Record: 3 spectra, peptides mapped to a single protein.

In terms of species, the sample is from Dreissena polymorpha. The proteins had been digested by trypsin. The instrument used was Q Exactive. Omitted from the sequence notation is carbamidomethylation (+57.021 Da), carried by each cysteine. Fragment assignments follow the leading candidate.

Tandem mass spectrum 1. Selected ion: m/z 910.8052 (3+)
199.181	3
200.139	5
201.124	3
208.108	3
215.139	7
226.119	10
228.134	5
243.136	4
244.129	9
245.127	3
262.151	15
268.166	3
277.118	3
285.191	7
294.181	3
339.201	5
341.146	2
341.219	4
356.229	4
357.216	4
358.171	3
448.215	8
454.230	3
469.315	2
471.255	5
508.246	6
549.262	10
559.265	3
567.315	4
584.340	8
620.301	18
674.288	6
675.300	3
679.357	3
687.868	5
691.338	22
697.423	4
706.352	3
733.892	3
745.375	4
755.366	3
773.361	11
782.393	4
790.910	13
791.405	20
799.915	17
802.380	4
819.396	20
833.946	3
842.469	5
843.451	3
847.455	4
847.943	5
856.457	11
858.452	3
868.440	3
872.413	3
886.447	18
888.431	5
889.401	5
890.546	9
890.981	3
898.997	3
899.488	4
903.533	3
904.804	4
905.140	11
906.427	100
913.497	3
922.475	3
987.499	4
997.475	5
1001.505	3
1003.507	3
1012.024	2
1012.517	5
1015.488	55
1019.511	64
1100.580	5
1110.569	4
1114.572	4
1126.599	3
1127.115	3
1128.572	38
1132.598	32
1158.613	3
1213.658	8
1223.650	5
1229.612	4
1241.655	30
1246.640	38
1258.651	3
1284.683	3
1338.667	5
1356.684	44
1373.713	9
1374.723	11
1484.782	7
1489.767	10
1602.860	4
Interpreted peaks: 262.151: y2+; 448.215: y4+; 549.262: y5+; 620.301: y6+; 691.338: y7+; 819.396: y8+; 906.427: y9+; 1019.511: y10+; 1132.598: y11+; 1246.640: y12+; 1374.723: y13+; 687.868: y13++; 1489.767: y14+; 243.136: b2+; 559.265: b4+; 674.288: b5+; 773.361: b6+; 886.447: b7+; 1015.488: b8+; 508.246: b8++; 1128.572: b9+; 1241.655: b10+; 1356.684: b11+; 1484.782: b12+; 799.915: b13++; 856.457: b14++; 245.127: y2-NH3+; 889.401: y9-NH3+; 1001.505: y10-H2O+; 1229.612: y12-NH3+; 679.357: y13-NH3++; 868.440: b7-H2O+; 997.475: b8-H2O+; 1110.569: b9-H2O+; 1223.650: b10-H2O+; 1338.667: b11-H2O+; 733.892: b12-H2O++; 790.910: b13-H2O++; 791.405: b13-NH3++; 847.455: b14-H2O++; 847.943: b14-NH3++; 1012.024: b17-NH3++; 215.139: a2+; 858.452: a7+; 987.499: a8+; 1100.580: a9+; 1213.658: a10+; 904.804: prec-H2O+++; 905.140: prec-NH3+++; 200.139: int NL-CO; 201.124: int IS; 228.134: int NL; 244.129: int DK; 341.219: int NLI; 356.229: int KNL; 357.216: int LDK; 358.171: int DKN; 469.315: int KNLI; 471.255: int LDKN
Sequence: EICRDVLEILDKNLISQAATGESR
Certainty: very strong
Could also be: none found

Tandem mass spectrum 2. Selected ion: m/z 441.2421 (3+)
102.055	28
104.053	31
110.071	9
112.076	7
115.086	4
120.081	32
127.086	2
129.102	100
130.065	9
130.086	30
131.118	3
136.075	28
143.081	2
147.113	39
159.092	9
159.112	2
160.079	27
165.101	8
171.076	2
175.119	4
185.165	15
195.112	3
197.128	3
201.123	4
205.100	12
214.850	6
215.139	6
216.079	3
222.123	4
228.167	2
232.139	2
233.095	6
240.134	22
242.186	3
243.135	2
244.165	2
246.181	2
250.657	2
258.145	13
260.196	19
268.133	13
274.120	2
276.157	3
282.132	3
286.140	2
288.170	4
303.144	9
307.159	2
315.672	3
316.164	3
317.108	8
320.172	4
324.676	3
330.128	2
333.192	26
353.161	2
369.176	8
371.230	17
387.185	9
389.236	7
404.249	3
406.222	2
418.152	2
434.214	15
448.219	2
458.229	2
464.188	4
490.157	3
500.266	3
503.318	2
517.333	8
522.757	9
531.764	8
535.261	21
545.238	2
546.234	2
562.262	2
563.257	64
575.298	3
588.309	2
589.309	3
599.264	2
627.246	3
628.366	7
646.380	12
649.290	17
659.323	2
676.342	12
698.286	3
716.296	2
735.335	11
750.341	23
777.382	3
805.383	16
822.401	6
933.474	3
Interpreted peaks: 147.113: y1+; 260.196: y2+; 389.236: y3+; 517.333: y4+; 646.380: y5+; 320.172: b2+; 434.214: b3+; 563.257: b4+; 282.132: b4++; 676.342: b5+; 805.383: b6+; 933.474: b7+; 531.764: b8++; 588.309: b9++; 129.102: y1-H2O+; 130.086: y1-NH3+; 242.186: y2-H2O+; 371.230: y3-H2O+; 250.657: y4-NH3++; 628.366: y5-H2O+; 303.144: b2-NH3+; 546.234: b4-NH3+; 522.757: b8-H2O++; 406.222: a3+; 535.261: a4+; 369.176: int EKE-H2O; 387.185: int EKE; 102.055: E immonium; 136.075: Y immonium
Sequence: YRNEIEKELK
Certainty: very strong
Could also be: none found

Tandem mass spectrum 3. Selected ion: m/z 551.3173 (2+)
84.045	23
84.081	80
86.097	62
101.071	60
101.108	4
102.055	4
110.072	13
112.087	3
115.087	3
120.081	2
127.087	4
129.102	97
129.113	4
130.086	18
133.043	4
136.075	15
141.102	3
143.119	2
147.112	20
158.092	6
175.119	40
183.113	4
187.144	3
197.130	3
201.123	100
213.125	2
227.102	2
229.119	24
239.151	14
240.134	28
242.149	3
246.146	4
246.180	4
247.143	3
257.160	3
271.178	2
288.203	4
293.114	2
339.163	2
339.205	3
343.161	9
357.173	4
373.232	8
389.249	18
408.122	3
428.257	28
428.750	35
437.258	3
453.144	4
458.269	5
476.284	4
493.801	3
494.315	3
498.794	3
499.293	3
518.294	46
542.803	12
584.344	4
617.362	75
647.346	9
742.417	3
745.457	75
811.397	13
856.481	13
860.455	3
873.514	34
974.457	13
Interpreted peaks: 175.119: y1+; 288.203: y2+; 389.249: y3+; 518.294: y4+; 617.362: y5+; 745.457: y6+; 373.232: y6++; 873.514: y7+; 437.258: y7++; 493.801: y8++; 229.119: b2+; 357.173: b3+; 584.344: b5+; 158.092: y1-NH3+; 271.178: y2-NH3+; 856.481: y7-NH3+; 428.257: y7-H2O++; 428.750: y7-NH3++; 339.163: b3-H2O+; 201.123: a2+; 542.803: prec-NH3++; 242.149: int LQ; 257.160: int QK; 84.045: E-H2O immonium; 84.081: K-NH3 immonium; 86.097: L/I immonium; 101.071: Q immonium; 101.108: K immonium; 102.055: E immonium; 112.087: R-NH3 immonium; 129.113: R immonium
Sequence: DLQKVETIR
Certainty: very strong
Could also be: none found

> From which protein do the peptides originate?
14-3-3 protein epsilon (DPMN_015430, A0A9D4NB14).

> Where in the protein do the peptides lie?
DLQKVETIR (75-83), YRNEIEKELK (85-94), EICRDVLEILDKNLISQAATGESR (95-118).

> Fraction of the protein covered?
A total of 43 of 233 residues (18%).